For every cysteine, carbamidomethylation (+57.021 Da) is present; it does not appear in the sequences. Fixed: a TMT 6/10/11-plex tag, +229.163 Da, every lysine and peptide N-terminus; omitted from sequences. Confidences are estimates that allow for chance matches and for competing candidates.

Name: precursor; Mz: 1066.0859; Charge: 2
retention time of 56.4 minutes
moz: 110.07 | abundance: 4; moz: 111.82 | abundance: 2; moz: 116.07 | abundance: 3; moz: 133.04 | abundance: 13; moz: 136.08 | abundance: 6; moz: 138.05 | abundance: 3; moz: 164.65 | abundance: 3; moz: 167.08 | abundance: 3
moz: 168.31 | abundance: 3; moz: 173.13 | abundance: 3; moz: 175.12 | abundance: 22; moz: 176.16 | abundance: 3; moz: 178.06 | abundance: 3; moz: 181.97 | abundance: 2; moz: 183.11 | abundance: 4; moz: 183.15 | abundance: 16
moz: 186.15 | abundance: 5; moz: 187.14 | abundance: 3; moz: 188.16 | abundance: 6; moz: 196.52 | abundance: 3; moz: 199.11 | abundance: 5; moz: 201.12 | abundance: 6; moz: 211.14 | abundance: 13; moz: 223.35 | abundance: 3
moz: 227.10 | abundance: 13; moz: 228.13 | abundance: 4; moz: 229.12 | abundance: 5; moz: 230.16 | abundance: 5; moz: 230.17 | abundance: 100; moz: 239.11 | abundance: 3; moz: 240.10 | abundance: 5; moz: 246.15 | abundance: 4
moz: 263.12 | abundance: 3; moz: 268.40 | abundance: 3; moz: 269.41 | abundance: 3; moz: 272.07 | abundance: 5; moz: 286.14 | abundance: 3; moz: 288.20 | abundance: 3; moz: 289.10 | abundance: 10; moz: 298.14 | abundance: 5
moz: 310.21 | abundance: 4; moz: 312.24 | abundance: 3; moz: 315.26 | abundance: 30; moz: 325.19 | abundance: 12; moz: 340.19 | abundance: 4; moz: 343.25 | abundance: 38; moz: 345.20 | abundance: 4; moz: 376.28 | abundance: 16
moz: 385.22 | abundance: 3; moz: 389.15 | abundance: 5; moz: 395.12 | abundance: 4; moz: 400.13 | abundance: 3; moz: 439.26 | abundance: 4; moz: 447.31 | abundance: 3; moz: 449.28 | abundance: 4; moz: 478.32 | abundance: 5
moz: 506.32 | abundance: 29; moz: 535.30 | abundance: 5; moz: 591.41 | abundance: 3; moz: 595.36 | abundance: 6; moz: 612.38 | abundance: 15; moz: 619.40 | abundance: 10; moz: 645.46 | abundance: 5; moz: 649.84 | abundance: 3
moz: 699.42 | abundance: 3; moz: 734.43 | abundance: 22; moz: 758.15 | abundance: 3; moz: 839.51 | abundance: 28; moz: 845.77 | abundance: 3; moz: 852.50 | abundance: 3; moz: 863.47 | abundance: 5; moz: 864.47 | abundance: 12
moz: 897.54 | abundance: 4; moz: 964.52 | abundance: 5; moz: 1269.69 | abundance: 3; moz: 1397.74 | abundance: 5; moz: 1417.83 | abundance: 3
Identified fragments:
175.12  y1 +R
288.20  y2 +L
612.38  y5 +PLN
839.51  y7 +NI
1397.74  y12
343.25  b1 +L
506.32  b2 +Y
619.40  b3 +I
734.43  b4 +D
863.47  b5 +E
964.52  b6 +T
385.22  y3-NH3
595.36  y5-NH3
315.26  a1
478.32  a2
591.41  a3
325.19  internal-NIP
136.08  imm Y
230.17  tag ion
Peptide: LYIDETVNDNIPLNLR
Confidence: 99%
Modifications: only the fixed ones | Calculated monoisotopic mass: 2130.1524 Da | Error: +2.3 ppm | Bonds covered: 10 of 15 | From protein: Fibrinogen beta chain (Fgb, Q8K0E8) | Species: Mus musculus | Neutral mass: 2130.157 Da

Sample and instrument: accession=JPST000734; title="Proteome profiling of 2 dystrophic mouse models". The biological source of the sample is Mus musculus. Recorded for this sample: strain: C57BL/6 background; material: tibialis anterior muscle; health: mixed: healthy and Duchenne muscular dystrophy models; time: 80 weeks of age; multiplexed genotypes: wild type, mdx, mdx52 (3 mice each); fraction: IEF fraction 01. Proteins were cut into peptides with trypsin. Instrument = Q Exactive; fragmentation = HCD.